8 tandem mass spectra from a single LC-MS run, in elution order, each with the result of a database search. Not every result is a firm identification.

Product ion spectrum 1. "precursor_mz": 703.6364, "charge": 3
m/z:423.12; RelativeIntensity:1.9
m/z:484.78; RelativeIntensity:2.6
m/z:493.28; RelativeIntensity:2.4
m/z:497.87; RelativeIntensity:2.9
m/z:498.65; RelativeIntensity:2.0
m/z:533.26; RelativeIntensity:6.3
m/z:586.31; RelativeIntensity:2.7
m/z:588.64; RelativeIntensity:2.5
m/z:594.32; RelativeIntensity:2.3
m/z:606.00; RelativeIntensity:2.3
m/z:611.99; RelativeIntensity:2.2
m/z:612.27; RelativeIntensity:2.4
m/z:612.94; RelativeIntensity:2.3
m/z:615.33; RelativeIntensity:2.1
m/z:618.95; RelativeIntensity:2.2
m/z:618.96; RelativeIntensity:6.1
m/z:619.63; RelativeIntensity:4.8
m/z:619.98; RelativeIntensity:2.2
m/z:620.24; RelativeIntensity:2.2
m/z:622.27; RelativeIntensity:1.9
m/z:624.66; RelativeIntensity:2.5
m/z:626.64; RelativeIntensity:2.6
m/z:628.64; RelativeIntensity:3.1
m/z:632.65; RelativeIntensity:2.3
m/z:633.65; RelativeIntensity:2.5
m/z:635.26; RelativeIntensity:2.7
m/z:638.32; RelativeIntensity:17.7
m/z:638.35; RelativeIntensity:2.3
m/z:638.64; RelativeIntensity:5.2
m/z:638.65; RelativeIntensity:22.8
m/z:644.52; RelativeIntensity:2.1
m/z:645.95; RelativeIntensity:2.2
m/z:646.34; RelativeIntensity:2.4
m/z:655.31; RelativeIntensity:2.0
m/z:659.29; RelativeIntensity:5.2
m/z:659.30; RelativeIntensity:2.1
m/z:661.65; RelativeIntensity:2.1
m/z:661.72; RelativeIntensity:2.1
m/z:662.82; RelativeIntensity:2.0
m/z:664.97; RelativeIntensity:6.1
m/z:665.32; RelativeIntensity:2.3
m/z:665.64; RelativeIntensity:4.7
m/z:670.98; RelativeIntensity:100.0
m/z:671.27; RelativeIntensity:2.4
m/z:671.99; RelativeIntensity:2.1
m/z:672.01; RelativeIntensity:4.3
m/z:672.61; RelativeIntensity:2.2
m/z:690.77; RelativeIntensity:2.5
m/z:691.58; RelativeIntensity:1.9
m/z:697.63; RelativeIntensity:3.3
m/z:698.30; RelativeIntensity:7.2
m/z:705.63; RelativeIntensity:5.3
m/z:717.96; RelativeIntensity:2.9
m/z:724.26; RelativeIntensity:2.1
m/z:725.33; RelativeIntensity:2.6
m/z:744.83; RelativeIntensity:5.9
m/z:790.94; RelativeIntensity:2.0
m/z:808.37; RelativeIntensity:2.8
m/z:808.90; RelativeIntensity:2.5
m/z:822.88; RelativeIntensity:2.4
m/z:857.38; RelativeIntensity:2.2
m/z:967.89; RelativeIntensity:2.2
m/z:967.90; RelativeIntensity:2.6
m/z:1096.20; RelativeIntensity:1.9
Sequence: not identified
Observed mass: 2107.887 Da

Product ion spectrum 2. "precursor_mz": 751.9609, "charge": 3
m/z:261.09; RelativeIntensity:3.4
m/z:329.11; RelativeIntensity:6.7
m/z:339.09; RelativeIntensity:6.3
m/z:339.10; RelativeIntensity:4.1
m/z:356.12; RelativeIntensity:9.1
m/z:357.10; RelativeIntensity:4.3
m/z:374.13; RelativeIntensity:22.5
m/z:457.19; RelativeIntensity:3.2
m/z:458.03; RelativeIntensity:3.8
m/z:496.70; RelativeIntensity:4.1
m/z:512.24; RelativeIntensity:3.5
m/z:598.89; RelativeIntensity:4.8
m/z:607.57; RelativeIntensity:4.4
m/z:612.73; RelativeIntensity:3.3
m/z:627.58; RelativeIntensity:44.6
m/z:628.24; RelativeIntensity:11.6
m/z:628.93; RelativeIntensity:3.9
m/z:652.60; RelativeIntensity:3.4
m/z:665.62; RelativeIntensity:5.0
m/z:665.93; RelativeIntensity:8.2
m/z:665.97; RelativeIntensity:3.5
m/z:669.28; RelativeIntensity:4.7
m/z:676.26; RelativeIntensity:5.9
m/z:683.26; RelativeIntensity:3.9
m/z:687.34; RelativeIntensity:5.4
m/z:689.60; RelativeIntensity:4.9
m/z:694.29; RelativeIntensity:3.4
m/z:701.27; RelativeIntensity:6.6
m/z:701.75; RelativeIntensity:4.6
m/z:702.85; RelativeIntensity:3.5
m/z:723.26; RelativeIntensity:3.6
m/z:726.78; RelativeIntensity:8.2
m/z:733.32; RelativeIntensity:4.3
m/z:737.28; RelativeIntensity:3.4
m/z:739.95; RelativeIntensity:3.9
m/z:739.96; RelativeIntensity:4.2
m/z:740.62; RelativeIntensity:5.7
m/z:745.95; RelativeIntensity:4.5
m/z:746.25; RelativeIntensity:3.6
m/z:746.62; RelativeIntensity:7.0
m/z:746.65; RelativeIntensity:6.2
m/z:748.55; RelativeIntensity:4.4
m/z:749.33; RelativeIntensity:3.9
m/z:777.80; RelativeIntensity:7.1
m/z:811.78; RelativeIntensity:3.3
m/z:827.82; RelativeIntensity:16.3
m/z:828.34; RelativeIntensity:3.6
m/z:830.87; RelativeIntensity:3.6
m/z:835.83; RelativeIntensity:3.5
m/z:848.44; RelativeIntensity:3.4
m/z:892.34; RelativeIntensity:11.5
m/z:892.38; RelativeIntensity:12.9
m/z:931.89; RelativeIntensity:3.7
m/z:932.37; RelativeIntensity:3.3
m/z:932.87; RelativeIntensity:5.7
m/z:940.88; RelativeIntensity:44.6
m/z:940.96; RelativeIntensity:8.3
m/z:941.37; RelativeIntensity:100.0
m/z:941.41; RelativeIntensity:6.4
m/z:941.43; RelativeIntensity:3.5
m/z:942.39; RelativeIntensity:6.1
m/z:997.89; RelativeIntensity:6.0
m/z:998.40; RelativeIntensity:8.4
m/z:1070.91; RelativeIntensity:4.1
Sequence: N[Deamidated]GSNPETTTS[Phospho]GGC[Carbamidomethyl]HSPEDTPK
Reliability: medium
Close rivals: NGSN[Deamidated]PETTTS[Phospho]GGC[Carbamidomethyl]HSPEDTPK - very low
Observed mass: 2252.861 Da
Identified fragments, assuming the first: 676.26 = y12^2, 726.78 = y13^2 +T, 827.82 = y15^2 +TT, 892.34 = y16^2 +E, 940.88 = y17^2 +P, 997.89 = y18^2 +N, 374.13 = b4, 701.27 = b7 +PET, 356.12 = b4-H2O, 683.26 = b7-H2O, 745.95 = precursor-H2O^3, 998.40 = y18^2 iso1

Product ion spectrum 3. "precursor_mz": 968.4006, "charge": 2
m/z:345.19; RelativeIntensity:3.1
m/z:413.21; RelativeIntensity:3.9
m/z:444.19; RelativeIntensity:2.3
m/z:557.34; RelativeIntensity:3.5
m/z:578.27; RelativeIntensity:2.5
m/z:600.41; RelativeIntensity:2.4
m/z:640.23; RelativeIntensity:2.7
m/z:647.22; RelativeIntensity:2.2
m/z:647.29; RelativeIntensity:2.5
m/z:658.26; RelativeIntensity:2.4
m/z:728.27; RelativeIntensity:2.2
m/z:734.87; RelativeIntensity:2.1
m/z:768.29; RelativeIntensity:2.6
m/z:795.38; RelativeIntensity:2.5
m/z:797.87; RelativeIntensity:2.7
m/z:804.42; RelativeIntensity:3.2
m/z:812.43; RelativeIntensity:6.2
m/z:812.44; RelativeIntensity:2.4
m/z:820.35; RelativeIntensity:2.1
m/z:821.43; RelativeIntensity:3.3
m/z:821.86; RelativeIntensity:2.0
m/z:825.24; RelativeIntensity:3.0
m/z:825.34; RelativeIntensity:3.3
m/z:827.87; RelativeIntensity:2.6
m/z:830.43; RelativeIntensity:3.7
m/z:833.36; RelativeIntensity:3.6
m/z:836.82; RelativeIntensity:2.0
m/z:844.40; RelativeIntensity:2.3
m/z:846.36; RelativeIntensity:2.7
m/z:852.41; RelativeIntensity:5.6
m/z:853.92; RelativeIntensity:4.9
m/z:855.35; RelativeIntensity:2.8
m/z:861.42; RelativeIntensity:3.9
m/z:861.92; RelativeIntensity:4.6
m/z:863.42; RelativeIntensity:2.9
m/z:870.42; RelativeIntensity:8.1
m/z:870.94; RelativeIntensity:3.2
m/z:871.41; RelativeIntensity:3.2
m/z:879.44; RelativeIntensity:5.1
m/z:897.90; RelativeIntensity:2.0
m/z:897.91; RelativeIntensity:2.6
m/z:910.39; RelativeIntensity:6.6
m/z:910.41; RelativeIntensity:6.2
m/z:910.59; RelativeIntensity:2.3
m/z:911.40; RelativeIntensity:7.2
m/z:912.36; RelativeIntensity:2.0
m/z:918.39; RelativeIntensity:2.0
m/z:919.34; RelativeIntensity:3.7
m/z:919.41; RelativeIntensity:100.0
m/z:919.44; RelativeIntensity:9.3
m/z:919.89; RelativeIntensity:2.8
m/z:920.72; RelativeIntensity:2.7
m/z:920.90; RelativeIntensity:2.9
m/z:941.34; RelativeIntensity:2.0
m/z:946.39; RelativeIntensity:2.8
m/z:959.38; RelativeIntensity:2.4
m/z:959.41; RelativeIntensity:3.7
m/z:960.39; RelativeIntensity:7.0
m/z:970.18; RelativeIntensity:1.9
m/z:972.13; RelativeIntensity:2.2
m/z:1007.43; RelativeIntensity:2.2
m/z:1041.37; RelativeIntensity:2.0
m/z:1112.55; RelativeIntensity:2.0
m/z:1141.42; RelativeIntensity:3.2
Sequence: LSSLRAS[Phospho]TSKSES[Phospho]S[Phospho]QK
Reliability: very low
Close rivals: LSSLRAS[Phospho]TSKS[Phospho]ESS[Phospho]QK - very low; LSSLRAS[Phospho]TSKS[Phospho]ES[Phospho]SQK - very low; LSSLRAS[Phospho]TS[Phospho]KSES[Phospho]SQK - very low
Observed mass: 1934.787 Da
Identified fragments, assuming the first: 1141.42 = y9, 768.29 = y12^2 +RAS[Phospho], 557.34 = b5, 795.38 = b7 +AS[Phospho], 640.23 = y5-H3PO4, 846.36 = b15-H3PO4^2, 919.41 = precursor-H3PO4^2, 959.41 = precursor-H2O^2

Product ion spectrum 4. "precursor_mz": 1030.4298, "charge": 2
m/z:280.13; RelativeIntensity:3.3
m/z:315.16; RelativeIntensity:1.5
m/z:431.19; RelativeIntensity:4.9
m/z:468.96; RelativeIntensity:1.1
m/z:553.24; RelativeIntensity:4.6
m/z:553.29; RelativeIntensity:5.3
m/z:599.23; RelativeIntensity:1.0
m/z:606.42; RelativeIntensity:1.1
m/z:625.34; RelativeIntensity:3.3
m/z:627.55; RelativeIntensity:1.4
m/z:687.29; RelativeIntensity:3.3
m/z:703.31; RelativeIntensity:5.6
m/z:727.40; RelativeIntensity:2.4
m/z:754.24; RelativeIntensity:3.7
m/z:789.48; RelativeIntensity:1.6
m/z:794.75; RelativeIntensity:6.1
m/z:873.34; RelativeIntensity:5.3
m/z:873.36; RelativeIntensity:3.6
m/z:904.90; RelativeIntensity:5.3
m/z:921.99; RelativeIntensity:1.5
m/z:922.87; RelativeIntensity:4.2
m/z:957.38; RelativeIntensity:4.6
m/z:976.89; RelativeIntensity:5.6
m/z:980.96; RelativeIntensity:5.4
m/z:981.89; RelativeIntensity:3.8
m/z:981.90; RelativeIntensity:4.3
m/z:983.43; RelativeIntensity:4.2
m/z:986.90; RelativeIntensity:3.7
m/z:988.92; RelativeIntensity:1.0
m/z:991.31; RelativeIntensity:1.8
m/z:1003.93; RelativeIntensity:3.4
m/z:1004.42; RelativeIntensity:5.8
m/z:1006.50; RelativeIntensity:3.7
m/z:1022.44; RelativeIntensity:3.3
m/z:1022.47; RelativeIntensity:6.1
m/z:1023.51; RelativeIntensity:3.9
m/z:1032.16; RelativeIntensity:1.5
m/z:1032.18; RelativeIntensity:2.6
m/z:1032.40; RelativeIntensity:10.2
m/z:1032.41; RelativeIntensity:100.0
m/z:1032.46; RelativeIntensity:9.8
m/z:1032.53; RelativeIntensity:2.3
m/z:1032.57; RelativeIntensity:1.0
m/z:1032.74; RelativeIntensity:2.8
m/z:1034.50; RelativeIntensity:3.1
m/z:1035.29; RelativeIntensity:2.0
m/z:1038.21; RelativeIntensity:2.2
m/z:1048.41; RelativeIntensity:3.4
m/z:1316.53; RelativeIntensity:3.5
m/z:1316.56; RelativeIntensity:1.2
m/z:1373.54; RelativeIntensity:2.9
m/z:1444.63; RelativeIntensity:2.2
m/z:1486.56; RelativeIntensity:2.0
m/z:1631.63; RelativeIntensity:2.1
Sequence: SQVN[Deamidated]GEAGS[Phospho]YEMTNQHVK
Reliability: low
Observed mass: 2058.845 Da
Identified fragments: 625.34 = y5, 1316.53 = y10, 1373.54 = y11 +G, 873.34 = y15^2, 922.87 = y16^2 +V, 986.90 = y17^2 +Q, 315.16 = b3 +SQV, 687.29 = b7, 957.38 = b17^2, 599.23 = b6-NH3

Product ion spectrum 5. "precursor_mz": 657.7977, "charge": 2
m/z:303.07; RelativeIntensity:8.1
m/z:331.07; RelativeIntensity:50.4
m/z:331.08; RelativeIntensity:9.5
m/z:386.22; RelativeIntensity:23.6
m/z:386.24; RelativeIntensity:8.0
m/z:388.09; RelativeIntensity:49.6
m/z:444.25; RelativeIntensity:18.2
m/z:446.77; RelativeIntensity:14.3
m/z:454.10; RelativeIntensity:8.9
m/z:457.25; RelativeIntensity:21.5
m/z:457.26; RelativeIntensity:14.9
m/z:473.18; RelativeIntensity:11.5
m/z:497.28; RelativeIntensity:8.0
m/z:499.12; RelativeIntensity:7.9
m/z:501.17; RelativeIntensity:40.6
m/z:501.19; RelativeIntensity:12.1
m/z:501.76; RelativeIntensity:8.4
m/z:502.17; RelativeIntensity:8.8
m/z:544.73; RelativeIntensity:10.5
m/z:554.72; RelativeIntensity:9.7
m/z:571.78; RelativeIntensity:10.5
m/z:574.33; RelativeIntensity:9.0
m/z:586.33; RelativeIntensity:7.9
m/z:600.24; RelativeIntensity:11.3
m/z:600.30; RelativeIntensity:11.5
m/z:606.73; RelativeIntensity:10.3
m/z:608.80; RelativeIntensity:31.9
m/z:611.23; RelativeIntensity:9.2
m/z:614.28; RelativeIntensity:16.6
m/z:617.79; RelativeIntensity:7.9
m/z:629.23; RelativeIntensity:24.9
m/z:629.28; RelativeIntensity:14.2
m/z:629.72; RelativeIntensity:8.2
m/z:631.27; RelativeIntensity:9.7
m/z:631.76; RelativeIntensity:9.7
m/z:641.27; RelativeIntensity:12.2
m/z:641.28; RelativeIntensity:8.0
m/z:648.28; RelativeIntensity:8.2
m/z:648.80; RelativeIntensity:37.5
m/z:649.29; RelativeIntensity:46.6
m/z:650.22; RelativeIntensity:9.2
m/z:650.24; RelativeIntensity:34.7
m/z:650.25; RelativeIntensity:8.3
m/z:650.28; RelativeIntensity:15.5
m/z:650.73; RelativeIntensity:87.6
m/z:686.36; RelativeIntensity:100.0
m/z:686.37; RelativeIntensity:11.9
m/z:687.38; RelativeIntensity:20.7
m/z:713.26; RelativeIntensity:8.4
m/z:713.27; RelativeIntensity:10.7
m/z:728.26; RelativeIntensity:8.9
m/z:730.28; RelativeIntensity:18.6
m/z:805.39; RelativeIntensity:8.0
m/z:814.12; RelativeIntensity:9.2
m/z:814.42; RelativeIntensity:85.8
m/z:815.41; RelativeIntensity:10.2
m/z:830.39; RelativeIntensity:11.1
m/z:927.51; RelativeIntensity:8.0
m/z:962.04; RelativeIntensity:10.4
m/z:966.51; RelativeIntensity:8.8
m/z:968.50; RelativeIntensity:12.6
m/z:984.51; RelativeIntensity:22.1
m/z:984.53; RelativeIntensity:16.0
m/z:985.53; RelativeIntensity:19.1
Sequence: SY[Phospho]GLQTQAGGPR
Reliability: high
Calculated monoisotopic mass: 1313.5765 Da
Matched intensity: 52%
Species: Homo sapiens
Observed mass: 1313.581 Da
Specificity: one end was not made by the enzyme
Identified fragments: 386.22 = y4, 457.26 = y5 +A, 686.36 = y7 +TQ, 814.42 = y8 +Q, 927.51 = y9 +L, 984.53 = y10 +G, 614.28 = y11^2 +Y[Phospho], 331.07 = b2 +SY[Phospho], 388.09 = b3 +G, 501.17 = b4 +L, 629.23 = b5 +Q, 730.28 = b6 +T, 966.51 = y10-H2O, 611.23 = b5-H2O, 713.26 = b6-NH3, 303.07 = a2, 473.18 = a4, 608.80 = precursor-H3PO4^2, 648.80 = precursor-H2O^2, 649.29 = precursor-NH3^2, 985.53 = y10 iso1

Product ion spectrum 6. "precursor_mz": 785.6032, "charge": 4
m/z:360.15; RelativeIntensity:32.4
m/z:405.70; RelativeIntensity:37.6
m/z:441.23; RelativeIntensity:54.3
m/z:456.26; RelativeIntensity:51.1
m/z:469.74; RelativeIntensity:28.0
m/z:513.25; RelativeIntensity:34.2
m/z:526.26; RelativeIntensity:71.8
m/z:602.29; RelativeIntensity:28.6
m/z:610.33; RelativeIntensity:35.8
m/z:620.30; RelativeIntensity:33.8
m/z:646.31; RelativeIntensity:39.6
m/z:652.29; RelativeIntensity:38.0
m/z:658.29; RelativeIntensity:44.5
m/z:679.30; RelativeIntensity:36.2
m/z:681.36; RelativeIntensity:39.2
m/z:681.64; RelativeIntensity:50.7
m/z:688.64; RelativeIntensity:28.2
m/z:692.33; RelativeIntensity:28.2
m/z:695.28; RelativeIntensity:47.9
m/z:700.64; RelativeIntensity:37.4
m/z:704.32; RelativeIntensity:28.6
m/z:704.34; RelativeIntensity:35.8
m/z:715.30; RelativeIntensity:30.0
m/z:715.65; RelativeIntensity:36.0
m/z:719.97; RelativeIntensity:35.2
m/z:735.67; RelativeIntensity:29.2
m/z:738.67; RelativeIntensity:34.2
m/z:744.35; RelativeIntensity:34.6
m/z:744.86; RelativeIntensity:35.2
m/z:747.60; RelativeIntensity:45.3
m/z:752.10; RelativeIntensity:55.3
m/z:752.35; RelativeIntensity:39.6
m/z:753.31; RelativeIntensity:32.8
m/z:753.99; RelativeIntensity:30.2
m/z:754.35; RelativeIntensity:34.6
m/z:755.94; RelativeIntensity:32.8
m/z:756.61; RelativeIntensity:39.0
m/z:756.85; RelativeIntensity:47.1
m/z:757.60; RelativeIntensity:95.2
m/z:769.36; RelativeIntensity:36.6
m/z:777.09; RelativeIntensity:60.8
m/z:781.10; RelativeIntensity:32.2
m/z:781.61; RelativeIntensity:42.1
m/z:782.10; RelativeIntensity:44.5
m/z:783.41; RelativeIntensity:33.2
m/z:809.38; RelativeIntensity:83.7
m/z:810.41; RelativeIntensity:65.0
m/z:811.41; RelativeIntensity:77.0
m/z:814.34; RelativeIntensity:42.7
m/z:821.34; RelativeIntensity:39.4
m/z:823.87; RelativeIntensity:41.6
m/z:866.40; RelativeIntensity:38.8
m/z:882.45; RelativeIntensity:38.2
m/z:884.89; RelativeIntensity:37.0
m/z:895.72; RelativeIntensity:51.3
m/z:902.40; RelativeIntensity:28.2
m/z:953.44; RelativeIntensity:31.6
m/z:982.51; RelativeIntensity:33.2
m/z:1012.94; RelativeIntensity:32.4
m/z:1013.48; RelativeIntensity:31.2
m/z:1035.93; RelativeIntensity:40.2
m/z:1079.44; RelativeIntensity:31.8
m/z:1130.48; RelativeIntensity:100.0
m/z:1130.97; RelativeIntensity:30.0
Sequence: RVAEPGAEATS[Phospho]STGEESGSEHPPAVPMHNK
Reliability: very low
Close rivals: RVAEPGAEAT[Phospho]SSTGEESGSEHPPAVPMHNK - very low; RVAEPGAEATSS[Phospho]TGEESGSEHPPAVPMHNK - very low
Observed mass: 3138.384 Da
Identified fragments, assuming the first: 744.35 = y14^2, 1079.44 = y20^2, 719.97 = y20^3, 456.26 = b4, 610.33 = b6 +PG, 681.36 = b7 +A, 810.41 = b8 +E, 405.70 = b8^2, 441.23 = b9^2 +A, 982.51 = b10 +T, 692.33 = y13-NH3^2, 526.26 = b11-H3PO4^2, 620.30 = b13-H3PO4^2, 753.31 = b15-H2O^2, 781.10 = precursor-H2O^4

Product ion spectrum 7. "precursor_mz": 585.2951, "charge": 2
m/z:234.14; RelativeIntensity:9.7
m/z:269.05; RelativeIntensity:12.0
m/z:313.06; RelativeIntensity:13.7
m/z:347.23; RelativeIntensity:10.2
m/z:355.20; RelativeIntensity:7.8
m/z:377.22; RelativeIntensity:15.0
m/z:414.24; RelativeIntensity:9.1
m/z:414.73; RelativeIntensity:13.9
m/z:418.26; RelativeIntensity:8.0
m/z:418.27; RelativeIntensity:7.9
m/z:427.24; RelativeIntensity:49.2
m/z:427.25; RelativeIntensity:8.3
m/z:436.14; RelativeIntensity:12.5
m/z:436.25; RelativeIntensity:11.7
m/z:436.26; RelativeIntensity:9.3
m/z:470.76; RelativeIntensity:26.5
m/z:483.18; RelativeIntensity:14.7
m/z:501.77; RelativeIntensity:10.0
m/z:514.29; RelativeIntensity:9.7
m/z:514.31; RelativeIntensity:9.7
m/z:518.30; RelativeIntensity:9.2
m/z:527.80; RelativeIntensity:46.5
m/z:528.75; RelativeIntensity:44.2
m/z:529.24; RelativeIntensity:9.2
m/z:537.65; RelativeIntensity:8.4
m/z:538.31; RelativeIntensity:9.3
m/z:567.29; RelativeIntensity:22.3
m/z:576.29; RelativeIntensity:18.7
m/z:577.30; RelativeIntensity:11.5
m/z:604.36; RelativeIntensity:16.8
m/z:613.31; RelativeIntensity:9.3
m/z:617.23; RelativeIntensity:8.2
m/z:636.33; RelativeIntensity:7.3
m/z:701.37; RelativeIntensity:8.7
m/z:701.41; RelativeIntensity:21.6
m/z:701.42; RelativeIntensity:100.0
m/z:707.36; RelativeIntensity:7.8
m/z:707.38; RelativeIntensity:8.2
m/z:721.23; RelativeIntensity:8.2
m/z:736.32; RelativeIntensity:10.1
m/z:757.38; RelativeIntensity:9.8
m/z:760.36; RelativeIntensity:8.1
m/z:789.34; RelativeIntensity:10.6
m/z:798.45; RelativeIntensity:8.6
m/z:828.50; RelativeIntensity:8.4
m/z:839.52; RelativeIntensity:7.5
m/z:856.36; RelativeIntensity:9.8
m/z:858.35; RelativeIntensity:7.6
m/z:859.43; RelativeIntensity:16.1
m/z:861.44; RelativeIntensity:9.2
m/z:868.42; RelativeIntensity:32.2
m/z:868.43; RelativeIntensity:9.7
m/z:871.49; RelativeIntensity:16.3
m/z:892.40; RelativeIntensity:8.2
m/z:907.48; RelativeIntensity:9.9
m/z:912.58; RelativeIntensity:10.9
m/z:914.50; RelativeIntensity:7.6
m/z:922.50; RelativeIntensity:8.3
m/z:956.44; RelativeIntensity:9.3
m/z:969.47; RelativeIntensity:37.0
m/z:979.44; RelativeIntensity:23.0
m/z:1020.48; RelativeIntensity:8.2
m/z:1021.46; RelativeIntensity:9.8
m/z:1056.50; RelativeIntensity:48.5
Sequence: ISTS[Phospho]PSVALSK
Reliability: high
Calculated monoisotopic mass: 1168.5741 Da
Matched intensity: 36%
Species: Homo sapiens
Observed mass: 1168.576 Da
Identified fragments: 234.14 = y2 +SK, 347.23 = y3 +L, 418.27 = y4 +A, 604.36 = y6 +SV, 701.42 = y7 +P, 868.42 = y8 +S[Phospho], 969.47 = y9 +T, 1056.50 = y10 +S, 528.75 = y10^2, 871.49 = y9-H3PO4, 436.25 = y9-H3PO4^2, 576.29 = precursor-H2O^2, 355.20 = internal-PSVA

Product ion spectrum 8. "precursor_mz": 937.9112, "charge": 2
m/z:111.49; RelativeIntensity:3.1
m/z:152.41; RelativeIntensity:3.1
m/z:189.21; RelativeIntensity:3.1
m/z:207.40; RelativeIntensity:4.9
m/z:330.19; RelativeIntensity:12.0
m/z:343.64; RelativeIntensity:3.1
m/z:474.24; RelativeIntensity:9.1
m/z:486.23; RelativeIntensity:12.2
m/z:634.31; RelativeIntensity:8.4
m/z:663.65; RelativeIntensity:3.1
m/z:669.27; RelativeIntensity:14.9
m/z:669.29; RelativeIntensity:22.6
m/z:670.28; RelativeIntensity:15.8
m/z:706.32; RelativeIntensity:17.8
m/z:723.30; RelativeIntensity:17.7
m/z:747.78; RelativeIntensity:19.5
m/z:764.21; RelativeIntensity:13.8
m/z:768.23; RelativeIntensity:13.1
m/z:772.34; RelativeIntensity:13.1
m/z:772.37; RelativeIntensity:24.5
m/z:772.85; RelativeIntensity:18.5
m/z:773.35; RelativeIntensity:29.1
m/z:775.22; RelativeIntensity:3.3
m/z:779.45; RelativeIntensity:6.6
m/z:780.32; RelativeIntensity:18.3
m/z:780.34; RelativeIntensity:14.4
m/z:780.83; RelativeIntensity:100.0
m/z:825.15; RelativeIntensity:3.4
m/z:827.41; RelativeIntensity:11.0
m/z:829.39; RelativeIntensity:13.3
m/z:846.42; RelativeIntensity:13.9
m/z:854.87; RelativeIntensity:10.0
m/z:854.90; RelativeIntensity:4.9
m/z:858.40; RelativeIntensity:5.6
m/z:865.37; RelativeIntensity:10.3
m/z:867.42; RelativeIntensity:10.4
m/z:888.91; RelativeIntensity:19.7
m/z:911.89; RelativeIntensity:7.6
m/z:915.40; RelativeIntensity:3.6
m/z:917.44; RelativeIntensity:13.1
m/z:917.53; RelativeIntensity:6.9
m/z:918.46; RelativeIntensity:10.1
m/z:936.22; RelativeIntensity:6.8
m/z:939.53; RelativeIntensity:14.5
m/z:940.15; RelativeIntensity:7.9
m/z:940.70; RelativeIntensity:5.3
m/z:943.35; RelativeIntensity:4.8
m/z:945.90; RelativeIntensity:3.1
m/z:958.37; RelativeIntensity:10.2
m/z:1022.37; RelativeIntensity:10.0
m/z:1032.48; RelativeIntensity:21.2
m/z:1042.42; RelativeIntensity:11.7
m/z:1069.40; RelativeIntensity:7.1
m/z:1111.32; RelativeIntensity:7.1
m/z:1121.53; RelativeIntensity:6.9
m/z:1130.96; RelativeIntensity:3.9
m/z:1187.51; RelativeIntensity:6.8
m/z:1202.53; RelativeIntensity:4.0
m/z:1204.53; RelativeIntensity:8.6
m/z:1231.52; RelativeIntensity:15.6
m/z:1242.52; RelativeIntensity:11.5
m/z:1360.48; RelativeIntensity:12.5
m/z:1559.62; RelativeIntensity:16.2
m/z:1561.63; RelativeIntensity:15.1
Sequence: PAFPGYGVQDSSPY[Phospho]PGR
Reliability: low
Observed mass: 1873.808 Da
Identified fragments: 669.27 = y5, 958.37 = y8 +DSS, 1242.52 = y11 +GVQ, 1559.62 = y14 +PGY, 780.32 = y14^2, 917.44 = b9, 1032.48 = b10 +D, 1069.40 = y9-NH3, 723.30 = y13-NH3^2, 888.91 = precursor-H3PO4^2

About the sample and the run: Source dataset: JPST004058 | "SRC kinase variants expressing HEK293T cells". This one is from Homo sapiens. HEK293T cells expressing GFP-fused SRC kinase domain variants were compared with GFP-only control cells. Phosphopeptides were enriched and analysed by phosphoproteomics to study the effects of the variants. Experimental condition: strain: HEK293T; material: cell lysate; extract: TiO2 phosphopeptide enrichment. The digest was prepared with trypsin.